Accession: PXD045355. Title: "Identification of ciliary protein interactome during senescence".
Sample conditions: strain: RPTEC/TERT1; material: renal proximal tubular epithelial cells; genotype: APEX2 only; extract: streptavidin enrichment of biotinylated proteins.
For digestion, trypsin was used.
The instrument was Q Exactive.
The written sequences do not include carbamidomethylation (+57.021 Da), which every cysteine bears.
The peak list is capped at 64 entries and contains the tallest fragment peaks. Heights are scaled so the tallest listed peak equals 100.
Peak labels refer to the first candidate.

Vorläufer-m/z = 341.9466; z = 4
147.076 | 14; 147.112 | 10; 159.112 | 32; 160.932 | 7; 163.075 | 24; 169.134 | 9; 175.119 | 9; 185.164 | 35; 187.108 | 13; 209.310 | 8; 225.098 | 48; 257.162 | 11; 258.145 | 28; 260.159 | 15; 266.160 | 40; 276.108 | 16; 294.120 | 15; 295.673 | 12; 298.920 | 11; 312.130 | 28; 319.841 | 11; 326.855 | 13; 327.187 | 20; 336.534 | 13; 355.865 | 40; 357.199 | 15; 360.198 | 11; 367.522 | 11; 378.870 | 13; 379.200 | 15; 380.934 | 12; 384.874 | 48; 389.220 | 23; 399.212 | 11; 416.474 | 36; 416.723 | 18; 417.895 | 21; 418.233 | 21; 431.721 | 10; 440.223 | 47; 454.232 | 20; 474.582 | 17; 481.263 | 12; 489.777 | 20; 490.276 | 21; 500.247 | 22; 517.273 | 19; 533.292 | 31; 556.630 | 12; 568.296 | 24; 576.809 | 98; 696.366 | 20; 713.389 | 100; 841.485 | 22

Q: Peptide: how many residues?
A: 12 residues in total.

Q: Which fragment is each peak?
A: 147.112 -> y1, 389.220 -> y3, 517.273 -> y4, 713.389 -> y6, 357.199 -> y6^2, 841.485 -> y7, 489.777 -> y8^2, 326.855 -> y8^3, 533.292 -> y9^2, 355.865 -> y9^3, 576.809 -> y10^2, 384.874 -> y10^3, 417.895 -> y11^3, 257.162 -> y2-H2O, 258.145 -> y2-NH3, 500.247 -> y4-NH3, 696.366 -> y6-NH3, 481.263 -> y8-NH3^2, 568.296 -> y10-NH3^2, 185.164 -> a2, 159.112 -> int VS-CO, 187.108 -> int VS, 225.098 -> int SH, 266.160 -> int HK, 294.120 -> int SSH-H2O, 312.130 -> int SSH, 440.223 -> int SSHK, 418.233 -> y11^3+i, 490.276 -> y8^2+i

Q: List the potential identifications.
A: LVSSHKPVQNQK - near certain